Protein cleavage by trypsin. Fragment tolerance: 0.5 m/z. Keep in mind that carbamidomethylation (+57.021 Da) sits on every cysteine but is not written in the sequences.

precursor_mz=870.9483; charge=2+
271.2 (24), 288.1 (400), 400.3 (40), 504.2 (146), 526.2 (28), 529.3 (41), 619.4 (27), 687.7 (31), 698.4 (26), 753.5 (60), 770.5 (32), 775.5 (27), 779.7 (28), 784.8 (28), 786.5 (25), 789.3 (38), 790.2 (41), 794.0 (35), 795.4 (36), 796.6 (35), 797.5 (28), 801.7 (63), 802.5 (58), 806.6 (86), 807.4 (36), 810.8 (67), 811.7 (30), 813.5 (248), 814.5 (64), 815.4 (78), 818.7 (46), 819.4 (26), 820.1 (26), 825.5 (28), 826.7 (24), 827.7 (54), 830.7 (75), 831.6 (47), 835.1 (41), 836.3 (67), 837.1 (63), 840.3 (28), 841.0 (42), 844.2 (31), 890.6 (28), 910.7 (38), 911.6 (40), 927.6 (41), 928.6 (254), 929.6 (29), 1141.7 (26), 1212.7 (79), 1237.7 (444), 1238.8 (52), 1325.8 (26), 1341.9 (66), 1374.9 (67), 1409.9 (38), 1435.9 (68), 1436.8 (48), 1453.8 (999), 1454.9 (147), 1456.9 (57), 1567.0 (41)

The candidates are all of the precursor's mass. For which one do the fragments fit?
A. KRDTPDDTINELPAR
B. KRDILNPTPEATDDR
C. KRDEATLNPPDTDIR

KRDEATLNPPDTDIR, listed as C. Looking at matched b and y ions, we get 6 for A, 6 for B and 16 for C.

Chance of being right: 0.99
Labelled peaks: 288.1 y2; 400.3 b3; 504.2 y4; 529.3 b4; 619.4 y5; 698.4 y6-H2O; 786.5 a7; 795.4 y7-H2O; 813.5 y7; 814.5 b7; 911.6 b8-NH3; 927.6 y8; 928.6 b8; 929.6 b8+i; 1141.7 y10; 1212.7 y11; 1237.7 b11; 1238.8 b11+i; 1341.9 y12; 1453.8 b13; 1454.9 b13+i; 1567.0 b14